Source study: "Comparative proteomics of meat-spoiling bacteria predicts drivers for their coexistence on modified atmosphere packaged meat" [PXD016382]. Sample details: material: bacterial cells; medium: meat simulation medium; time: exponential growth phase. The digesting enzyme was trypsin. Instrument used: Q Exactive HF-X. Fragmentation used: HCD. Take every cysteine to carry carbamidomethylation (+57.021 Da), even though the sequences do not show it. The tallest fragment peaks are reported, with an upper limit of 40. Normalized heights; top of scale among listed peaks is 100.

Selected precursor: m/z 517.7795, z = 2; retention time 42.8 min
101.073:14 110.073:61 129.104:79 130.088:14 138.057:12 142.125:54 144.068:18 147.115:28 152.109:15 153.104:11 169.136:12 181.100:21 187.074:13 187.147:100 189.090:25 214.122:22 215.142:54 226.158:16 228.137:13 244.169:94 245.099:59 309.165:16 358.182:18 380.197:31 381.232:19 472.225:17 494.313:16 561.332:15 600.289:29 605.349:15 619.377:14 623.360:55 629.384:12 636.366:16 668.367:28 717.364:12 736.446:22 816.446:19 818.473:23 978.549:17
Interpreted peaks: y1 (147.115); y5 (561.332); y8 (818.473); y1-NH3 (130.088); a2 (189.090)
Best candidate: DTGSIIDSVK [90%]
Modified residues: none | Elemental formula: C43H75N11O18 | Theoretical neutral mass: 1033.5292 Da | Bonds covered: 3 of 9 | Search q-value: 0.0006 | Stretches of unproven order: D1-T2, G3-I5, I6-V9